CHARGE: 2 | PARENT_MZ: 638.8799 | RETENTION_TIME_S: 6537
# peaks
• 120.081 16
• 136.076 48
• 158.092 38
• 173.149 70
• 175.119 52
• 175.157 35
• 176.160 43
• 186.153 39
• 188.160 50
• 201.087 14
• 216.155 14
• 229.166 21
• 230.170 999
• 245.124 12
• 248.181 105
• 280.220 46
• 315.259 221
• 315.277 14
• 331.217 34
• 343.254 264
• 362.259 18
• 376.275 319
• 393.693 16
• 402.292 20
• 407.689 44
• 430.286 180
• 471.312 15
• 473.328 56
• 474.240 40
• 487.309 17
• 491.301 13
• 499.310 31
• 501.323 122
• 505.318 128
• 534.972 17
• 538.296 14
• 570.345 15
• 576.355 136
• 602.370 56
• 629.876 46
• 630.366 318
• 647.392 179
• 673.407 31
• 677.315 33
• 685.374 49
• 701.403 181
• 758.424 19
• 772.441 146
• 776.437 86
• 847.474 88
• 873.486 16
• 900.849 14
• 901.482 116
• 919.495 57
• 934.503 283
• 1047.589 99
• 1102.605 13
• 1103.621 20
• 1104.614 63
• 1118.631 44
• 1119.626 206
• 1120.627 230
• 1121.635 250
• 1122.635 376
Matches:
1) [TMT6plex]-LSAEAAEK[TMT6plex] (99%)
Mods: a TMT 6/10/11-plex tag on the N-terminus and a TMT 6/10/11-plex tag on K8 | Elemental formula: C50[13C]8H99N11[15N]2O18 | Precursor mass error: +1.0 ppm | Matched intensity: 64% | Bonds covered: 7 of 7 | Protein: DNA replication licensing factor MCM5 (MCM5, P33992) | Residues: 574-581 | Taxon: Homo sapiens | Order not fixed by the main ion series: none
Identified fragments: y1 (376.275) | y2 (505.318) | y3 (576.355) | y4 (647.392) | y5 (776.437) | y6 (847.474) | y7 (934.503) | b1 (343.254) | b2 (430.286) | b3 (501.323) | b4 (630.366) | b5 (701.403) | b6 (772.441) | b7 (901.482) | y2-H2O (487.309) | y5-H2O (758.424) | a1 (315.259) | a2 (402.292) | a3 (473.328) | a4 (602.370) | a5 (673.407) | a7 (873.486) | parent-H2O++ (629.876) | internal-AE (201.087) | cleaved tag (230.170)

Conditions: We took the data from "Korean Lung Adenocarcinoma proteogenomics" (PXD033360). Source species: Homo sapiens. Recorded for this sample: material: lung tissue; clinical group: never-smoker lung adenocarcinoma without EGFR or ALK alteration; extract: tryptic peptides, high-pH reversed-phase fraction, global proteome; fraction: 13. Protease for the digest: trypsin. Fragmentation by HCD; spectra measured on Q Exactive.